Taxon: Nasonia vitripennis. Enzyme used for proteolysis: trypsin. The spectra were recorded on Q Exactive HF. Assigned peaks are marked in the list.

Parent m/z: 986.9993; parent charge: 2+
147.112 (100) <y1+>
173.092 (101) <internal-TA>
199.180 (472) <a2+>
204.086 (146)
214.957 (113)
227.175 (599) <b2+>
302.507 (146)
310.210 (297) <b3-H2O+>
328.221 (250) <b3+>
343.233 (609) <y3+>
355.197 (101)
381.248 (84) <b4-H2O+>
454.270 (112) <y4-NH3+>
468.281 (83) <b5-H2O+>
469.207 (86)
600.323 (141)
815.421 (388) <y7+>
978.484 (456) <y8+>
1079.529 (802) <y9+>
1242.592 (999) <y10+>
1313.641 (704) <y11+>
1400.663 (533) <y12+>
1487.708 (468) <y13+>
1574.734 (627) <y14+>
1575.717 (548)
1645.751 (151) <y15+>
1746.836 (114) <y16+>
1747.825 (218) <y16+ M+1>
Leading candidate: LLTASSSAYTYNTEQPVK, almost certain
Mods: none
Formula: C87H137N21O31
Calculated mass: 1971.9789 Da
Matched intensity: 86%
Backbone bonds with an ion: 12 of 17
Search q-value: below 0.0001
Source protein: Dolichyl-diphosphooligosaccharide--protein glycosyltransferase 48 kDa subunit (100115033, A0A7M7G9I4)
Neutral mass: 1971.984 Da
Residues the ladder does not order: N12-Q15, P16-V17